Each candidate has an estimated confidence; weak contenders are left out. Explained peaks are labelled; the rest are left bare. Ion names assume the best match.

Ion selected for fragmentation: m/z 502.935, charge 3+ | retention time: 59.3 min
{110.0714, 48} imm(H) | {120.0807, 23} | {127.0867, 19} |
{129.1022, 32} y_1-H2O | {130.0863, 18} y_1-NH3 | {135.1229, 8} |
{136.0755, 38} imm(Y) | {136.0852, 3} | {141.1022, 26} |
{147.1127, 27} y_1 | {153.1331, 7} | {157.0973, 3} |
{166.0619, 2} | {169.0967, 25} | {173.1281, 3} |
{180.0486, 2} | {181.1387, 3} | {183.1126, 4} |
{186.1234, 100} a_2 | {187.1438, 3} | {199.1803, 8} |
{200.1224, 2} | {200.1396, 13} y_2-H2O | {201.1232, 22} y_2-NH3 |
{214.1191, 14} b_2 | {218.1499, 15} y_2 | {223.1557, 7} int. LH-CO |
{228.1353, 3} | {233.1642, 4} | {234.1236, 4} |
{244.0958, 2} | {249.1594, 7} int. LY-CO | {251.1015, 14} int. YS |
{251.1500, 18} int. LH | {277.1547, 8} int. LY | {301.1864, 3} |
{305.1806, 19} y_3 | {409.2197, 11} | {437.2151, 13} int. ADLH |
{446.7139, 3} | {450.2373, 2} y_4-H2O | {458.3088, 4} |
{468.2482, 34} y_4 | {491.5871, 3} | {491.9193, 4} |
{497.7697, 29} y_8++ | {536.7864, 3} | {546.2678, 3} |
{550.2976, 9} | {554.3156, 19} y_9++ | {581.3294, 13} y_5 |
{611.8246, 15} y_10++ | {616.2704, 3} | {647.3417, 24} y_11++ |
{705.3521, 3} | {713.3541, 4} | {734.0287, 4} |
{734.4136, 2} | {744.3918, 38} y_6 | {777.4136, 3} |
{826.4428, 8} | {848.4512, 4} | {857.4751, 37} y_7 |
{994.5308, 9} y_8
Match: NVADLHLYLYSAK (confidence 0.99)
Explained intensity: 73%
Source protein: Glycine--tRNA ligase (GARS1, P41250)

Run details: Biological source: Homo sapiens. Peptides were fragmented with HCD.